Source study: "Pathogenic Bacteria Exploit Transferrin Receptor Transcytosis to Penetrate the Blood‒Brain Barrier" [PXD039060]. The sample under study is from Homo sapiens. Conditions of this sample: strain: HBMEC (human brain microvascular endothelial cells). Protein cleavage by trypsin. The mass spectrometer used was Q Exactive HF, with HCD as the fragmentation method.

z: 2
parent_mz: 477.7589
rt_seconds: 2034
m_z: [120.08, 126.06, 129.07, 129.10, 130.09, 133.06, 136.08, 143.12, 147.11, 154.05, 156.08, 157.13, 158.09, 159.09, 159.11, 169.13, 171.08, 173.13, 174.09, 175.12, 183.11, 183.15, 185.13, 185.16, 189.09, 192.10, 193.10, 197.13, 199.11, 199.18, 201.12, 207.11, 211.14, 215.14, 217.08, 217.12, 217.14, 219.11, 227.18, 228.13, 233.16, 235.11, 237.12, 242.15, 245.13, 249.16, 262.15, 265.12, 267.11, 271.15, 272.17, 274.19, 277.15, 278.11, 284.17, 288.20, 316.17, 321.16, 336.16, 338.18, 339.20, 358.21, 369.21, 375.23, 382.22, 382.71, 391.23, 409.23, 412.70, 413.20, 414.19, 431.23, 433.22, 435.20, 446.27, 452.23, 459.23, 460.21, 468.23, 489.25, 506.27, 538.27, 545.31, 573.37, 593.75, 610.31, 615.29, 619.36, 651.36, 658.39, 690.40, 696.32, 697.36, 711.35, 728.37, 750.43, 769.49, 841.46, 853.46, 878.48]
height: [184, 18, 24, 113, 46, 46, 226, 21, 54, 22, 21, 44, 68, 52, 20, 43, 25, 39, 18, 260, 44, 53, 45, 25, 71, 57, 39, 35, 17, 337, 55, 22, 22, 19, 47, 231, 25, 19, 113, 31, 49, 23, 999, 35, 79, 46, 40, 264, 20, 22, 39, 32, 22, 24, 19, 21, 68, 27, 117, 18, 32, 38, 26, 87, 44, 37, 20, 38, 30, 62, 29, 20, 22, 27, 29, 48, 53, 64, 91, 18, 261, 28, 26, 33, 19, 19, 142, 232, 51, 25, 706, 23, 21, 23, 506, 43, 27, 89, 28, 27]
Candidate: TYAIMISR - 0.99
PTMs: none | Calculated mass: 953.5004 Da | Error: +2.9 ppm | Cleavages seen: 7 of 7 | Source protein: Secernin-1 (SCRN1, Q12765) | Protein positions: 65-72 | Species: Homo sapiens | Measured neutral mass: 953.503 Da | Stretches of unproven order: none
Ion assignments:
136.08,imm. Y
157.13,int. AI-CO
158.09,y(1)-NH3
173.13,int. IS-CO
175.12,y(1)
183.11,int. IS-H2O
185.13,int. AI
201.12,int. IS
207.11,int. YA-CO
235.11,int. YA
237.12,a(2)
245.13,y(2)-NH3
262.15,y(2)
265.12,b(2)
316.17,int. AIM
336.16,b(3)
358.21,y(3)-NH3
375.23,y(3)
489.25,y(4)-NH3
506.27,y(4)
619.36,y(5)
690.40,y(6)
853.46,y(7)